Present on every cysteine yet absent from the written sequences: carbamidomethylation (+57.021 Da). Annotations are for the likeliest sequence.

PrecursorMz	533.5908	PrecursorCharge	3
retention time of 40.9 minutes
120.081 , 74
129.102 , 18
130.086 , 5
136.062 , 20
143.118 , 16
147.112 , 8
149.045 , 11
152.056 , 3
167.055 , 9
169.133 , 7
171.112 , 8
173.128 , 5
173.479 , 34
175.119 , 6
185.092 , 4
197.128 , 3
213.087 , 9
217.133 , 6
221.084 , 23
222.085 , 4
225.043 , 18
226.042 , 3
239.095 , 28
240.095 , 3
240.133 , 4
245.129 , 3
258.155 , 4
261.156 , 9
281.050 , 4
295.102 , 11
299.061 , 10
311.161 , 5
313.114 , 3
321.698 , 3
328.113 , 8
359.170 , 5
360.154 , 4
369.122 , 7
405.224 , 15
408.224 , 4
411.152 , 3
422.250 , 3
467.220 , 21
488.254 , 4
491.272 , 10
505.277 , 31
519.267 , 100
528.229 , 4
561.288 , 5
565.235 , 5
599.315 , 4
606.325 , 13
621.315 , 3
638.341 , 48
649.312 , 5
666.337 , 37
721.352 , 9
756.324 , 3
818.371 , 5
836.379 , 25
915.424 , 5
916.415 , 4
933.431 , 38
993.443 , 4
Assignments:
- y1 +K, 147.11
- y2 +N, 261.16
- y3 +F, 408.22
- y4 +P, 505.28
- y5 +T, 606.33
- y6 +D, 721.35
- y7 +D, 836.38
- y8 +P, 933.43
- y8++, 467.22
- b2 +RT, 258.16
- b3 +F, 405.22
- b4 +N, 519.27
- b5 +F, 666.34
- b8 +PDD, 993.44
- y1-H2O, 129.10
- y1-NH3, 130.09
- y4-NH3, 488.25
- y7-H2O, 818.37
- y8-H2O, 915.42
- b5-NH3, 649.31
- a4, 491.27
- a5, 638.34
- PD-CO internal, 185.09
- PD internal, 213.09
- FP-CO internal, 217.13
- FP internal, 245.13
- PDD internal, 328.11
- NFP internal, 359.17
- FPD internal, 360.15
- imm. F, 120.08
Assignment: RTFNFPDDTPFNK
Reliability: high, 99%
Mods: none; Formula: C73H103N19O22; Calculated mass: 1597.7525 Da; Mass error: -1.2 ppm; Share of listed intensity explained: 65%; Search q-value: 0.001; Protein: Uncharacterized protein (K1I37_21205, T0BTJ8)

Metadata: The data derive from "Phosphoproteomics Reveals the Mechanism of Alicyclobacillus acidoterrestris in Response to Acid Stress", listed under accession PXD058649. The specimen is from Alicyclobacillus acidoterrestris. The study asks how the juice-spoilage bacterium Alicyclobacillus acidoterrestris responds to acid stress at the level of protein phosphorylation. Log-phase cells were moved into medium at pH 2.0, 2.5, 3.0 or 4.0 (control) for 20 or 60 minutes and analysed by quantitative phosphoproteomics. Sample details: material: cells; medium: AAM medium. Protease used: trypsin. The spectra come from Q Exactive HF, and fragmentation was by HCD.